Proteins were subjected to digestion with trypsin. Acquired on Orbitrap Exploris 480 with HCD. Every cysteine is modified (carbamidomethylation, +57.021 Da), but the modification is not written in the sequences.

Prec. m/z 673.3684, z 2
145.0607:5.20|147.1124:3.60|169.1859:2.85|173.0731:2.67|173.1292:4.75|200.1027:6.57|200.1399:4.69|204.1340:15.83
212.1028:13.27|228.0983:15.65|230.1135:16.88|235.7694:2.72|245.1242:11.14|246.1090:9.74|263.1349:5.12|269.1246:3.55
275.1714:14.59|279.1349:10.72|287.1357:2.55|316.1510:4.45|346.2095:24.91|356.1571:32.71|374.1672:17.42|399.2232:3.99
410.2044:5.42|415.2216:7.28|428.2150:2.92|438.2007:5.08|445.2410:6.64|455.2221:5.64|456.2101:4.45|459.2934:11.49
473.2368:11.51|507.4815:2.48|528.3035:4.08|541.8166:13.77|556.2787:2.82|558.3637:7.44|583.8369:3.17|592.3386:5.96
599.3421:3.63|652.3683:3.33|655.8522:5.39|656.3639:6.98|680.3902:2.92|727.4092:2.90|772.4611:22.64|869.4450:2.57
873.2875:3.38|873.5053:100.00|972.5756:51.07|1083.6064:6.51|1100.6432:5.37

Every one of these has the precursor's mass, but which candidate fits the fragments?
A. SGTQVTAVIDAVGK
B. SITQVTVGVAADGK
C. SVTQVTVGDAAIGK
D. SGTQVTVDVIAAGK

It is D, SGTQVTVDVIAAGK.

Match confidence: 99%
Fragment matches:
- 873.5053: y9
- 972.5756: y10
- 356.1571: b4-H2O
- 346.2095: y4
- 772.4611: y8
- 374.1672: b4
- 230.1135: int TQ
- 204.1340: y2
- 228.0983: b3-H2O
- 275.1714: y3
- 541.8166: y11-H2O++
- 212.1028: int TQ-H2O
- 473.2368: b5
- 459.2934: y5
- 246.1090: b3
- 558.3637: y6
- 415.2216: int VTVD
- 656.3639: y7-NH3
- 445.2410: a5
- 200.1027: int AAG
- 1083.6064: y11-NH3
- 592.3386: y12-H2O++
- 455.2221: b5-H2O
- 1100.6432: y11
- 145.0607: b2
- 316.1510: int TVD
- 456.2101: b5-NH3
- 399.2232: int DVIA
- 147.1124: y1
- 269.1246: int GTQ-H2O
- 556.2787: b6-H2O
- 869.4450: b9-H2O
- 287.1357: int GTQ